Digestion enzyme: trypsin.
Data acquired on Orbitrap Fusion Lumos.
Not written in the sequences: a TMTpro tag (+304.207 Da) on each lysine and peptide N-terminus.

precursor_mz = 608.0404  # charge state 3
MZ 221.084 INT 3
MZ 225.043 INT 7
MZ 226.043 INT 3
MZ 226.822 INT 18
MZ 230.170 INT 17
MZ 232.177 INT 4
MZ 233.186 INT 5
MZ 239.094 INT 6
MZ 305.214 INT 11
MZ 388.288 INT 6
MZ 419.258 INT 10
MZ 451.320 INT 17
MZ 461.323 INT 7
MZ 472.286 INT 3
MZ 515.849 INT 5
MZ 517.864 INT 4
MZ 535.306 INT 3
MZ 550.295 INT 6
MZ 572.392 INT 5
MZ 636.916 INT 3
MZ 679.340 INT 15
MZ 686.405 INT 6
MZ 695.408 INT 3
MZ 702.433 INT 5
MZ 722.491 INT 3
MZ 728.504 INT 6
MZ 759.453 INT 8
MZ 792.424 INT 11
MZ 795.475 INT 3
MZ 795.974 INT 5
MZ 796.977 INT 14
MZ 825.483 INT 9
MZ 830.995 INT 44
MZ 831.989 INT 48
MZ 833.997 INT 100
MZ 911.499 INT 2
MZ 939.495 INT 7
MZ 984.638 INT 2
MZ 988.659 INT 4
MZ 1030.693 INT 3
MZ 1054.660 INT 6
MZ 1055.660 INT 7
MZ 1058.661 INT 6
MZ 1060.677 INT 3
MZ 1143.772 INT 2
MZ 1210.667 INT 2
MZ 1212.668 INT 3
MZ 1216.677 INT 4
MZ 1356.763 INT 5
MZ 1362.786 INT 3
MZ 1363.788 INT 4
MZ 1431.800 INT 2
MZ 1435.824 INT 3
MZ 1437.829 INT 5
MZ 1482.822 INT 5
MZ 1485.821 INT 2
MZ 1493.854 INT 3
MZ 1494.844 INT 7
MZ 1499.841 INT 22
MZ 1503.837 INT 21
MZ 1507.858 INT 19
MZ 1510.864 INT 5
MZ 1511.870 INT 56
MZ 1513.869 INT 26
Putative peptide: NMELFKK
ID confidence: probable, 90%
Other candidates: n/a
Formula: C65[13C]21H143N13[15N]6O20S; Backbone bonds with an ion: 6 of 6; Observed mass: 1821.099 Da; Stretches of unproven order: none
Fragment ions:
451.320  y1
1030.693  y3
515.849  y3²⁺
1143.772  y4
572.392  y4²⁺
636.916  y5²⁺
702.433  y6²⁺
419.258  b1
550.295  b2
679.340  b3
792.424  b4
939.495  b5
686.405  b6²⁺
911.499  a5
305.214  tag ion